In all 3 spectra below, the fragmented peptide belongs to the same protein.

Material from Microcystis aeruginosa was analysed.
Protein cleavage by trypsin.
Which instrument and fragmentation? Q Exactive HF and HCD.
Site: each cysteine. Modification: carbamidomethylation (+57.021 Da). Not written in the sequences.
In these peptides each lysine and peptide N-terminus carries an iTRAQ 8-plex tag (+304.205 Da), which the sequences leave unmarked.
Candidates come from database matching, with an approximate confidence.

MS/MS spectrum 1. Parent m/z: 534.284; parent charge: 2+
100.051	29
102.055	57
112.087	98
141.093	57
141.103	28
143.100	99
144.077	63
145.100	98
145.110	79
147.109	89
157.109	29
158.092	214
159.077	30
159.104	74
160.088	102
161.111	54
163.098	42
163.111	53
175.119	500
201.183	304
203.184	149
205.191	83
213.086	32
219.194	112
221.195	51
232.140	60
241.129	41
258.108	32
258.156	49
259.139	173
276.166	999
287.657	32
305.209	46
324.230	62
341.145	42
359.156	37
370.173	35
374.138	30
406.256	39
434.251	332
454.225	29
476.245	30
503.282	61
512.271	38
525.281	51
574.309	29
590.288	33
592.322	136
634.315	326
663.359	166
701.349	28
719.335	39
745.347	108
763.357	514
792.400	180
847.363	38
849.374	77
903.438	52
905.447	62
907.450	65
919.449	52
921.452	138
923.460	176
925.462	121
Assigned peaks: y1 175.119, y2 276.166, y4 476.245, y6 634.315, b1 434.251, b3 592.322, b4 663.359, b5 792.400, y1-H2O 157.109, y1-NH3 158.092, y2-H2O 258.156, y2-NH3 259.139, b3-H2O 574.309, a1 406.256, precursor-H2O 2+ 525.281, internal TG 159.077, internal GAE 258.108, internal TGAE 359.156, immonium E 102.055, immonium R-NH3 112.087, cleaved tag 305.209
Plausible peptides:
  ETGAETR: fairly confident

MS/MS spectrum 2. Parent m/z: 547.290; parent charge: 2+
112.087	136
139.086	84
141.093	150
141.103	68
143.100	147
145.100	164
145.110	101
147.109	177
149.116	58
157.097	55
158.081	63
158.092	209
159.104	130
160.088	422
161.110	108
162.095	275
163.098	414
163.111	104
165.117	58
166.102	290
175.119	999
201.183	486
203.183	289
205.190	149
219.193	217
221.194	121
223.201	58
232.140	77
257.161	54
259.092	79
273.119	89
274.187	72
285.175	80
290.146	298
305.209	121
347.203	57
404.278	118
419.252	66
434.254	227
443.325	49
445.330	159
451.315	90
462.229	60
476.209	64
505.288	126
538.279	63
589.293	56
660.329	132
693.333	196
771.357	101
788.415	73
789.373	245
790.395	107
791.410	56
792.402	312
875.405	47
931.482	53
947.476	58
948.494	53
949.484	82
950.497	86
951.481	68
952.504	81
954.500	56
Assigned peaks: y1 175.119, y2 290.146, y4 476.209, y5 589.293, y6 660.329, b1 434.254, b2 505.288, y1-NH3 158.092, y2-NH3 273.119, immonium R-NH3 112.087
Plausible peptides:
  EALGEDR: confident

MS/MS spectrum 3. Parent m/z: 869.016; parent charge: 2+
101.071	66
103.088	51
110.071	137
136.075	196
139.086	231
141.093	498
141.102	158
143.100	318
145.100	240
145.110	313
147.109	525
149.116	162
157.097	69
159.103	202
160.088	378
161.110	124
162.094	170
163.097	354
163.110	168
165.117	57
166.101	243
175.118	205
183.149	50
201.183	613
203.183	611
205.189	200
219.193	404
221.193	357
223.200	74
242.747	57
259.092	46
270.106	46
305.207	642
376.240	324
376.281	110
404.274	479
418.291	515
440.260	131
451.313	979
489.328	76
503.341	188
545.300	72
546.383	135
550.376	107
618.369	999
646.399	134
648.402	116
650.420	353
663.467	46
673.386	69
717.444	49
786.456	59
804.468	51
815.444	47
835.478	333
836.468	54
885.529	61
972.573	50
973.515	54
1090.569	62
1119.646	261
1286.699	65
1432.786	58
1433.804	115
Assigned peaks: y1 451.313, y2 550.376, y3 663.467, y7 1119.646, b1 404.274, b2 503.341, b3 618.369, b6 973.515, b9 1286.699, a1 376.281, cleaved tag 305.207
Plausible peptides:
  VVDPEETLVK: confident

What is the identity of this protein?
ATP-dependent 6-phosphofructokinase (pfkA, B0JY55).

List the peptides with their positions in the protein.
EALGEDR (251-257), ETGAETR (272-278), VVDPEETLVK (340-349).

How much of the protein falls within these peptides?
24 of the 360 residues, or 7%.